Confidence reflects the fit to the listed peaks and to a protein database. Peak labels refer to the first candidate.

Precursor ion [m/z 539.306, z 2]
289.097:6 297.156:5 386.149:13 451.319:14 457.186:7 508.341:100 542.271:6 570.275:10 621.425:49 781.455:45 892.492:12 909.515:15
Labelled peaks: 289.097 -> internal QC[Carbamidomethyl], 297.156 -> b3, 386.149 -> internal PQC[Carbamidomethyl], 451.319 -> y1, 457.186 -> b4, 508.341 -> y2, 570.275 -> b5, 621.425 -> y3, 781.455 -> y4, 892.492 -> y5-NH3, 909.515 -> y5
Candidate: APQC[Carbamidomethyl]LGK[TMTpro]
Probability correct: 99%
Other possibilities: none in contention
Modifications: carbamidomethylation on C4 and a TMTpro tag on K7; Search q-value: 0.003; Source protein: Heterogeneous nuclear ribonucleoprotein U (HNRNPU, Q00839); Position in protein: 559-565; Measured neutral mass: 1076.597 Da

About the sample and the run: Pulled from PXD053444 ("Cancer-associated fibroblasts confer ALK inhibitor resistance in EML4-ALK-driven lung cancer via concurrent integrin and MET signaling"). The sample was obtained from Homo sapiens. Experimental condition: run type: fraction series; extract: whole proteome (no phospho-enrichment); tmt channels: vehicle (DMSO) or ALK inhibitor (AL1), monoculture or coculture with fibroblasts, 4 replicates each; fraction: 08. The proteins had been digested by trypsin. Note that the instrument was Q Exactive.